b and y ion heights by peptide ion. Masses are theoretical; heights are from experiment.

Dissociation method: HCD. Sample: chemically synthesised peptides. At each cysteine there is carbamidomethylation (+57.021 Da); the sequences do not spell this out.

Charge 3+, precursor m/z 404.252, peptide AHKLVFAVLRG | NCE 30
209.103 26 b2
222.650 3 y4++
232.140 5 y2
275.179 4 b5++
331.703 3 y6++
337.198 9 b3
345.224 47 y3
348.713 2 b6++
384.232 2 b7++
444.293 75 y4
450.282 20 b4
501.827 3 y9++
515.330 100 y5
549.351 11 b5
570.356 3 y10++
662.398 35 y6
696.419 2 b6
761.467 4 y7
767.456 3 b7
874.551 4 y8

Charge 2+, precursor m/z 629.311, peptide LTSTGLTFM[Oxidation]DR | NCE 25
175.119 6 y1
215.139 58 b2
290.146 4 y2
302.171 1 b3
399.694 2 y6++
403.219 4 b4
428.205 4 y7++
437.181 10 y3
460.240 9 b5
478.729 9 y8++
522.245 23 y9++
572.769 12 y10++
573.324 6 b6
584.250 33 y4
674.372 2 b7
685.297 82 y5
798.381 27 y6
855.403 68 y7
956.451 33 y8
1043.483 100 y9
1144.530 14 y10

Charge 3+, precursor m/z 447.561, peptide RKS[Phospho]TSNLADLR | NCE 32
175.119 12 y1
285.203 7 b2
288.203 100 y2
377.666 4 b6++
403.230 26 y3
434.208 2 b7++
469.726 1 b8++
474.267 47 y4
527.240 1 b9++
587.351 22 y5
640.281 2 b5
701.394 9 y6
754.324 5 b6
788.426 1 y7

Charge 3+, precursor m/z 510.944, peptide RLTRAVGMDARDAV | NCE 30
118.086 6 y1
189.123 2 y2
264.174 6 b4++
270.192 2 b2
377.738 2 b7++
467.227 2 y9++
500.771 100 b9++
531.289 46 y5
536.290 6 b10++
631.320 2 y12++
646.315 6 y6
687.862 8 y13++
834.377 11 y8
1004.483 3 y10

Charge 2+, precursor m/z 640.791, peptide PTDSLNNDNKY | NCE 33
182.081 37 y1
199.108 78 b2
310.176 66 y2
314.135 68 b3
401.167 67 b4
424.219 44 y3
514.251 15 b5
539.246 18 y4
541.741 8 y9++
628.294 29 b6
653.289 23 y5
742.337 16 b7
767.332 60 y6
857.364 43 b8
880.416 21 y7
967.448 60 y8
971.406 17 b9
1082.475 88 y9
1183.523 100 y10

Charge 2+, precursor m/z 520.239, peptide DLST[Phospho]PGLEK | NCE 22
147.113 5 y1
229.118 42 b2
276.155 3 y2
316.150 6 b3
406.184 11 y7++
497.164 3 b4
543.314 26 y5
724.328 10 y6
811.360 100 y7

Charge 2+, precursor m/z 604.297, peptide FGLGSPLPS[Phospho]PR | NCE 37
175.119 21 y1
205.097 57 b2
272.172 100 y2
318.181 8 b3
373.683 7 y6++
375.203 3 b4
536.223 36 y4
746.360 38 y6
833.392 5 y7
890.413 24 y8
1060.519 5 y10

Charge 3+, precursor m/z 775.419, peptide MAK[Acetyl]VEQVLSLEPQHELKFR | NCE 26
175.119 3 y1
203.085 5 b2
322.187 3 y2
373.190 65 b3
471.260 2 b8++
472.259 10 b4
527.793 20 y8++
563.366 2 y4
592.315 3 y9++
601.301 2 b5
648.857 3 y10++
692.373 20 y11++
729.360 6 b6
748.915 34 y12++
798.449 14 y13++
828.428 6 b7
829.468 3 y6
862.478 20 y14++
926.999 100 y15++
976.534 94 y16++
1054.579 30 y8
1061.586 45 y17++
1097.105 17 y18++
1183.622 11 y9
1383.738 8 y11

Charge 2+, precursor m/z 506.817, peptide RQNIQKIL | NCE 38
132.102 5 y1
245.186 9 y2
256.651 3 b4++
285.167 5 b2
373.281 3 y3
384.727 2 b6++
399.210 30 b3
441.269 36 b7++
512.294 54 b4
640.353 100 b5
768.448 67 b6

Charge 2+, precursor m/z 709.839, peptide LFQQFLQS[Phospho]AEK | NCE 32
147.113 80 y1
261.160 85 b2
347.193 27 y3
389.218 69 b3
514.191 41 y4
517.277 40 b4
755.333 64 y6
902.402 100 y7

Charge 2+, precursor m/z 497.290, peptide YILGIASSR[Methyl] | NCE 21
276.167 2 y2
277.155 59 b2
359.216 17 y7++
363.199 9 y3
390.239 13 b3
415.758 2 y8++
434.236 28 y4
447.260 8 b4
547.320 9 y5
560.344 8 b5
604.341 46 y6
631.381 3 b6
717.425 100 y7
718.413 22 b7
830.509 2 y8

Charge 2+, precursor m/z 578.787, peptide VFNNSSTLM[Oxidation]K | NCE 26
147.113 8 y1
247.144 42 b2
294.148 11 y2
361.187 8 b3
407.232 5 y3
455.719 9 y8++
475.230 4 b4
508.280 8 y4
529.253 28 y9++
562.262 4 b5
595.312 16 y5
682.344 24 y6
796.387 27 y7
910.430 100 y8
1010.461 1 b9
1057.498 17 y9